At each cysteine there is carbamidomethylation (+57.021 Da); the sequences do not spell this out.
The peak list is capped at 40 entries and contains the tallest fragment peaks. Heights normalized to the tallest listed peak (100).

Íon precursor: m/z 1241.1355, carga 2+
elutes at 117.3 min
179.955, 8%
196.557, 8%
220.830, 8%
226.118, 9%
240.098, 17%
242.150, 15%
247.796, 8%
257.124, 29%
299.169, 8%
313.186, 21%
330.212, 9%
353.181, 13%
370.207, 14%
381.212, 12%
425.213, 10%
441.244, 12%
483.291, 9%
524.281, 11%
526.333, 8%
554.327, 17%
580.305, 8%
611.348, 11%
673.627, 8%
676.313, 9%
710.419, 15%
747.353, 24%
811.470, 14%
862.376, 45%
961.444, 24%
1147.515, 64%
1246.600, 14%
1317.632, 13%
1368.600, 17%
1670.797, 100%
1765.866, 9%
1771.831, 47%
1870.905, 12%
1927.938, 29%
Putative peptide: ALQQLGVTPQQAVWVDAEEDGVK
ID confidence: 0.99
Elemental formula: C109H173N29O37 | Calculated monoisotopic mass: 2480.2547 Da | Intensity explained: 82% | Measured neutral mass: 2480.256 Da
Marked peaks:
- 226.118: internal PQ
- 242.150: internal LQ
- 257.124: internal QQ
- 299.169: internal QLG
- 313.186: b3
- 370.207: internal LQQ
- 425.213: internal PQQA
- 441.244: b4
- 483.291: internal LQQL
- 524.281: internal PQQAV
- 526.333: a5
- 554.327: b5
- 611.348: b6
- 676.313: y6
- 710.419: b7
- 747.353: y7
- 811.470: b8
- 862.376: y8
- 961.444: y9
- 1147.515: y10
- 1246.600: y11
- 1317.632: y12
- 1670.797: y15
- 1771.831: y16
- 1870.905: y17
- 1927.938: y18

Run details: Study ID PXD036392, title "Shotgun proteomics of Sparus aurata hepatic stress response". The sample is from Sparus aurata. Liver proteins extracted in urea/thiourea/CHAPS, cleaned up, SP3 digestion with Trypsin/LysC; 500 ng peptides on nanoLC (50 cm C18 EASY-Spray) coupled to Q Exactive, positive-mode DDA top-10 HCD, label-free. Sample conditions: material: liver; trial: overcrowding; time: 54 days. Proteins were proteolysed with trypsin. The mass spectrometer was Q Exactive.